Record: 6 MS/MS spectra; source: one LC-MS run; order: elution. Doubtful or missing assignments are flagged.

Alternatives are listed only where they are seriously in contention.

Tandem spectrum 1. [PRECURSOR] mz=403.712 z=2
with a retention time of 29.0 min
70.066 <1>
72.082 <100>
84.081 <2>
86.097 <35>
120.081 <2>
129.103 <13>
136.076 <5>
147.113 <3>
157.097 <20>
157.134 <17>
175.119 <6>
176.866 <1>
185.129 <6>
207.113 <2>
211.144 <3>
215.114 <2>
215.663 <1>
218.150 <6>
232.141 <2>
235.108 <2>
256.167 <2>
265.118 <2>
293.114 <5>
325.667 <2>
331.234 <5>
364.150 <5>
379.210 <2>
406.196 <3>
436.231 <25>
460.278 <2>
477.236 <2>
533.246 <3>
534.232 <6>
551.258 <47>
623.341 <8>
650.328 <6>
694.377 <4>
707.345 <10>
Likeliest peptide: no confident match
A peptide near this m/z would explain some peaks: LAYEIAK/2 at m/z 404.23, with 147.113: y1, 185.129: b2, 218.150: y2, 331.234: y3, 460.278: y4, 477.236: b4, 623.341: y5, 694.377: y6

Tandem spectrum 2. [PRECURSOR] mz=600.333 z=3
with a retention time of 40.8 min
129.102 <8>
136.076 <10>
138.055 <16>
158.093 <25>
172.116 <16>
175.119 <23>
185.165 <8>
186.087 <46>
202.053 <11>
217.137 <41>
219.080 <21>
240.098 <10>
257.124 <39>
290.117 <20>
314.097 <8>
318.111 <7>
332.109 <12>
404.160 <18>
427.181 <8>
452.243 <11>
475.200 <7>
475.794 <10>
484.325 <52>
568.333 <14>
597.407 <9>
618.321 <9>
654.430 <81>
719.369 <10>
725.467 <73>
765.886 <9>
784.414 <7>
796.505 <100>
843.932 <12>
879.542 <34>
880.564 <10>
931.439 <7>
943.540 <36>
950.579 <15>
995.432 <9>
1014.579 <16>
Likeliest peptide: none found

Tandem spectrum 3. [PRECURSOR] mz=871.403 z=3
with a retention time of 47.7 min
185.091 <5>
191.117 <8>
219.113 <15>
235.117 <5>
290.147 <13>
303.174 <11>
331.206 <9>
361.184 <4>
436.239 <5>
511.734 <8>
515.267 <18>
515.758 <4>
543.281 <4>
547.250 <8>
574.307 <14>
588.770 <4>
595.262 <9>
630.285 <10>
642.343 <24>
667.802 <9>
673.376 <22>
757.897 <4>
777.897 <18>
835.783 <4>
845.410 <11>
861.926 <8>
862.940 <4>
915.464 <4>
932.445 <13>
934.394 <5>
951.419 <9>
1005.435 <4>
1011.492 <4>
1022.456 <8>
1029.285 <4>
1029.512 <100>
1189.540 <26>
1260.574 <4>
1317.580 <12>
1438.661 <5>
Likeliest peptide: not identified

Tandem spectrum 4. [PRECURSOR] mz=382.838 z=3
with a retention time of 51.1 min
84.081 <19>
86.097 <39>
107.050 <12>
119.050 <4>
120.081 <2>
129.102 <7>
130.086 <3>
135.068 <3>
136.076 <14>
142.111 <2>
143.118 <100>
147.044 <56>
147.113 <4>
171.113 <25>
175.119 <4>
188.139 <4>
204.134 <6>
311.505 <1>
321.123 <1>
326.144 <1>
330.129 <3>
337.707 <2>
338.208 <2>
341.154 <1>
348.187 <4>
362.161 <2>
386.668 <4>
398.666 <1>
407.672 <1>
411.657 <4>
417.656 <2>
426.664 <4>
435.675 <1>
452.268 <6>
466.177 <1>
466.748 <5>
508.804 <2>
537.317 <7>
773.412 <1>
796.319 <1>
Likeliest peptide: unidentified

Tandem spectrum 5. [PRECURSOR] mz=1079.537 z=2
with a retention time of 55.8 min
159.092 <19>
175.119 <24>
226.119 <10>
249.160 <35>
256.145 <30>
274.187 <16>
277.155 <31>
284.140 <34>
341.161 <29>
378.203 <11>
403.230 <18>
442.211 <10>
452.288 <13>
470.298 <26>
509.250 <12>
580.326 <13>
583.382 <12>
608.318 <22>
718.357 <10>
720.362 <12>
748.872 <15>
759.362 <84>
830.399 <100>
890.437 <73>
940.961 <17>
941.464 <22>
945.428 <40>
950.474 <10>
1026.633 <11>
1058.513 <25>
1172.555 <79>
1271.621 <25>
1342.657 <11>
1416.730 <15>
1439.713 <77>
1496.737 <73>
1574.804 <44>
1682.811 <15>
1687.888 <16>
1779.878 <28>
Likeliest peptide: no reliable match

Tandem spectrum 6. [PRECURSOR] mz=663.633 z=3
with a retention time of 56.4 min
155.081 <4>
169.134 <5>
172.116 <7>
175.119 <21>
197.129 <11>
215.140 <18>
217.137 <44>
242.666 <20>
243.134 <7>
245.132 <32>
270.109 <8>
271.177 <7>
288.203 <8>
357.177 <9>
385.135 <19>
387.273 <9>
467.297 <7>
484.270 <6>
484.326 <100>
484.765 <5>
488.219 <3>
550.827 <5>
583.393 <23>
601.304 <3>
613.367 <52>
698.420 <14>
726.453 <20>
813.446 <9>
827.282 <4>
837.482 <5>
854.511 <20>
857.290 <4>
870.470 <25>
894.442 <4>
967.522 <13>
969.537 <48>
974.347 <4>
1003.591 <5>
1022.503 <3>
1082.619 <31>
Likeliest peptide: no reliable match

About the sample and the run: The sample under study is from Frankia alni ACN14a. Sample details: strain: ACN14a. Enzymatic digestion was performed using trypsin. The peptides were measured on Q Exactive.